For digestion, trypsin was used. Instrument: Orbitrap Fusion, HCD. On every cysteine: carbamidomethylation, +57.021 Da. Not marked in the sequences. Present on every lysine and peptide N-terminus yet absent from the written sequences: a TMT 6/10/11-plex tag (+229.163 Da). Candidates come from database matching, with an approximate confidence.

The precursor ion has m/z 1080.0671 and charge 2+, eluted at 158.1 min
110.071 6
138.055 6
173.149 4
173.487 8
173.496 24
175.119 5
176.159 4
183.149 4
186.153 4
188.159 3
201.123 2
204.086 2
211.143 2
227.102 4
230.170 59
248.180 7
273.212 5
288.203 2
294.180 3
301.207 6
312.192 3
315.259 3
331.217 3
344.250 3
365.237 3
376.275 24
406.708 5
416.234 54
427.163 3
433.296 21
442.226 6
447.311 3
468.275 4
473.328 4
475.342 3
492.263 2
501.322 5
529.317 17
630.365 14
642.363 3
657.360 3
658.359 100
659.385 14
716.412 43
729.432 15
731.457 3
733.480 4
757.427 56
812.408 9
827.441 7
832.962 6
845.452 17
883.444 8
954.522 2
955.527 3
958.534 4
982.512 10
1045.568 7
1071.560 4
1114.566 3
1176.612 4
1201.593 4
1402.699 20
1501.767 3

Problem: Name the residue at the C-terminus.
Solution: That is lysine (K).

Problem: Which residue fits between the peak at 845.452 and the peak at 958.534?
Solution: The observed gap, 113.082, agrees with the residue mass of leucine or isoleucine (L/I), 113.084.

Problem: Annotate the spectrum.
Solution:
| m/z | ion |
|---|---|
| 376.275 | y1 +K |
| 433.296 | y2 +G |
| 659.385 | y4 +PE |
| 716.412 | y5 +G |
| 845.452 | y6 +E |
| 958.534 | y7 +I |
| 1045.568 | y8 +S |
| 1176.612 | y9 +M |
| 1402.699 | y11 +PE |
| 1501.767 | y12 +V |
| 301.207 | b1 +A |
| 416.234 | b2 +D |
| 529.317 | b3 +I |
| 658.359 | b4 +E |
| 757.427 | b5 +V |
| 1114.566 | b8 +PEM |
| 1201.593 | b9 +S |
| 642.363 | y4-NH3 |
| 827.441 | y6-H2O |
| 273.212 | a1 |
| 501.322 | a3 |
| 630.365 | a4 |
| 729.432 | a5 |
| 1071.560 | p-NH3²⁺ |
| 201.123 | int(SI) |
| 227.102 | int(PE) |
| 230.170 | tag ion |

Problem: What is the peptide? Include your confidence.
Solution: ADIEVPEMSIEGPEGK
Reliability: 99%

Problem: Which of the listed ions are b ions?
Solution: b1, b2, b3, b4, b5, b8 and b9.

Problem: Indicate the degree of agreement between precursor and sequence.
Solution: The calculated m/z equals 1080.0689; accordingly, the error equals -1.7 ppm.